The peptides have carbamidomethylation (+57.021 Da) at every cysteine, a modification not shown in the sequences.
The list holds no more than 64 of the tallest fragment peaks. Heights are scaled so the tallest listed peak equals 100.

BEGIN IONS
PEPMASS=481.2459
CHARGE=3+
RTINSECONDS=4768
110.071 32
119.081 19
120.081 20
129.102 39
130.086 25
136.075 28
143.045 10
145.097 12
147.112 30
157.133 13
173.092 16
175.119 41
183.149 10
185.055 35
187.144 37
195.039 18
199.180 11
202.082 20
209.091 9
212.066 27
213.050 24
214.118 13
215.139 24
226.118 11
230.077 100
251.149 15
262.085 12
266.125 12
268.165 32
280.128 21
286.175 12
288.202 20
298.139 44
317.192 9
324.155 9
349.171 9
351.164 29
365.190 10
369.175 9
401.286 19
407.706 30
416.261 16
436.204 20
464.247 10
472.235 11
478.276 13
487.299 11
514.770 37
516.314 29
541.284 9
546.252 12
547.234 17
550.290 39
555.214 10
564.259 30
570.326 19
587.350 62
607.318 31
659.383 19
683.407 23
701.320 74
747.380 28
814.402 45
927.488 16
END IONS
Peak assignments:
ion	m/z
immonium H	110.071
y1-H2O	129.102
y1-NH3	130.086
internal AT-CO	145.097
y1	147.112
internal AT	173.092
internal TL-CO	187.144
a2	202.082
b2-H2O	212.066
b2-NH3	213.050
internal TL	215.139
b2	230.077
internal LH	251.149
internal HQ	266.125
internal IAT-H2O	268.165
internal IAT	286.175
y3	349.171
y6 2+	351.164
y7 2+	407.706
y4	436.204
y8 2+	464.247
y9 2+	514.770
y10-H2O 2+	541.284
y5-H2O	546.252
y5-NH3	547.234
y10 2+	550.290
y5	564.259
y6	701.320
y7	814.402
y8	927.488
Hits:
- DNIATLLHQSSDK: 0.99
Modified residues: none | Chemical formula: C60H100N18O23 | Calculated monoisotopic mass: 1440.7209 Da | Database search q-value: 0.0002 | Taxon: Mus musculus | Order taken from the database: D1-N2, S11-D12

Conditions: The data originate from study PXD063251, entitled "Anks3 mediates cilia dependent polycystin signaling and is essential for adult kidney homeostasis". Material from Mus musculus was analysed. Sample conditions: strain: Pkd1 flox/flox; Pax8rtTA; TetOCre; material: primary kidney cell culture; extract: anti-Anks3 immunoprecipitate, 75 kDa gel band. The proteins were cleaved with trypsin. Tandem mass spectra were obtained on Q Exactive Plus.